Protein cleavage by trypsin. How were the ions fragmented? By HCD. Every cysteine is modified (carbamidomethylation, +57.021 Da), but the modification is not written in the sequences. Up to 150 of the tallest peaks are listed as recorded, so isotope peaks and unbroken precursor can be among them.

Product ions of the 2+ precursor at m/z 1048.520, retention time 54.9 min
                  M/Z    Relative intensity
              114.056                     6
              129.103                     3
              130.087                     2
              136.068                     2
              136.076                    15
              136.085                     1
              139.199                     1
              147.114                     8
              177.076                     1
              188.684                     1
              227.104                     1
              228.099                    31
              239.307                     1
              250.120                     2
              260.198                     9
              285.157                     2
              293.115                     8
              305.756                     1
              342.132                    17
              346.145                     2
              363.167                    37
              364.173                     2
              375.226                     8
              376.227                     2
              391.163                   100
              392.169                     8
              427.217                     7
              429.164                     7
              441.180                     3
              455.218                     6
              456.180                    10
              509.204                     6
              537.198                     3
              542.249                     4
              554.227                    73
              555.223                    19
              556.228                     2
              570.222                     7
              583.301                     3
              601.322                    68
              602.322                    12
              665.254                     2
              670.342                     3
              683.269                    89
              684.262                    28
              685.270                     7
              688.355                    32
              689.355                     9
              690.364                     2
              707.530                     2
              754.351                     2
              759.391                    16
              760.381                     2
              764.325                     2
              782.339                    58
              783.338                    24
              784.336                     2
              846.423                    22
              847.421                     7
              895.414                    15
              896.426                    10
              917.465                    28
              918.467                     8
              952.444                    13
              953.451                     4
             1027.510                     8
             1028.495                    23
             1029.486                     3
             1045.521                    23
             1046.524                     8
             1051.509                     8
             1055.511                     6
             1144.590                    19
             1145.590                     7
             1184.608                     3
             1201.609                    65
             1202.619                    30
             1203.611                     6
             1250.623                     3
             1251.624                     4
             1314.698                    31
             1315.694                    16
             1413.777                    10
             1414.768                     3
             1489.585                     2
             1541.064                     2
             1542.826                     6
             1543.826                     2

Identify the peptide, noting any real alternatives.
[Acetyl]-ANYYEVLGVQASASPEDIK
Estimated confidence: secure, 99%

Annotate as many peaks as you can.
114.06 is b1, 129.10 is y1-H2O, 130.09 is y1-NH3, 136.08 is imm. Y, 147.11 is y1, 227.10 is int. PE, 228.10 is b2, 260.20 is y2, 285.16 is int. GVQ, 293.12 is int. YE, 342.13 is int. PED, 363.17 is a3, 364.17 is a3 13C, 375.23 is y3, 376.23 is y3 13C, 391.16 is b3, 392.17 is b3 13C, 429.16 is int. SPED, 441.18 is int. NYY, 455.22 is int. PEDI, 456.18 is int. YYE, 537.20 is b4-NH3, 554.23 is b4, 570.22 is int. NYYE, 601.32 is y5, 602.32 is y5 13C, 665.25 is b5-H2O, 670.34 is y6-H2O, 683.27 is b5, 688.36 is y6, 689.36 is y6 13C, 690.36 is y6 13C2, 759.39 is y7, 764.33 is b6-H2O, 782.34 is b6, 783.34 is b6 13C, 784.34 is b6 13C2, 846.42 is y8, 847.42 is y8 13C, 895.41 is b7, 896.43 is b7 13C, 917.47 is y9, 918.47 is y9 13C, 952.44 is b8, 953.45 is b8 13C, 1027.51 is y10-H2O, 1028.50 is y10-NH3, 1045.52 is y10, 1046.52 is y10 13C, 1051.51 is b9, 1144.59 is y11, 1145.59 is y11 13C, 1201.61 is y12, 1202.62 is y12 13C, 1250.62 is b11, 1251.62 is b11 13C, 1314.70 is y13, 1315.69 is y13 13C, 1413.78 is y14, 1414.77 is y14 13C